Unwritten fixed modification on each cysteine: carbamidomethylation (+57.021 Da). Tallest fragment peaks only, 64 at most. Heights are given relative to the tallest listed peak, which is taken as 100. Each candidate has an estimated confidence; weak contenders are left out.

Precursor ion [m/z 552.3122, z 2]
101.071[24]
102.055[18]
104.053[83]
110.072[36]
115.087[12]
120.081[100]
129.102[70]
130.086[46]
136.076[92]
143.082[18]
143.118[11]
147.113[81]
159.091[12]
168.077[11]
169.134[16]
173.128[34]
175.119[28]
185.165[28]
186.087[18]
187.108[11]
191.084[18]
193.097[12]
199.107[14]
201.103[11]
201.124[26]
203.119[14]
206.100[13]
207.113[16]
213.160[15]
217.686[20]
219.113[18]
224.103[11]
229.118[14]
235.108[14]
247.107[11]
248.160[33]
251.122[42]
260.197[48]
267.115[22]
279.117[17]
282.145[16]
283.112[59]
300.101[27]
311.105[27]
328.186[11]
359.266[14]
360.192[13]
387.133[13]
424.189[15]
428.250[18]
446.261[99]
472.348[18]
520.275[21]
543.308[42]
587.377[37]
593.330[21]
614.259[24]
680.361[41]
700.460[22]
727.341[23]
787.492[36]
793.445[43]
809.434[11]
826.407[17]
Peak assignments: y1 = 147.113; y2 = 260.197; y3 = 359.266; y4 = 472.348; y5 = 587.377; y6 = 700.460; y7 = 787.492; b2 = 186.087; y1-H2O = 129.102; y1-NH3 = 130.086; b2-H2O = 168.077; b3-NH3 = 300.101; b4-NH3 = 387.133; b6-H2O = 614.259; b7-H2O = 727.341; b8-H2O = 826.407; a1 = 101.071; p-H2O^2 = 543.308; DIV internal = 328.186; immonium M = 104.053
Suggested sequence: QGMSLDIVLK - secure, 99%
Mods: none; Monoisotopic mass: 1102.6056 Da; Precursor error: +3.8 ppm; Matched intensity: 37%; Cleavages seen: 8 of 9; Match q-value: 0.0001; Protein match: PRKCA-binding protein (PICK1, Q9NRD5); Residues: 110-119; Taxon: Homo sapiens

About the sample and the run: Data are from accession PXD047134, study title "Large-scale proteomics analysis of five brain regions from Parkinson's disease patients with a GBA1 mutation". Biological source: Homo sapiens. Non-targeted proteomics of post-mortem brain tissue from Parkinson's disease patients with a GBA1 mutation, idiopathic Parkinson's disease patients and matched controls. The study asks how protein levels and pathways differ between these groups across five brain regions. Sample details: material: brain tissue; clinical group: idiopathic Parkinson's disease. Proteolytic enzyme: trypsin. Spectra from Q Exactive HF, fragmentation method HCD.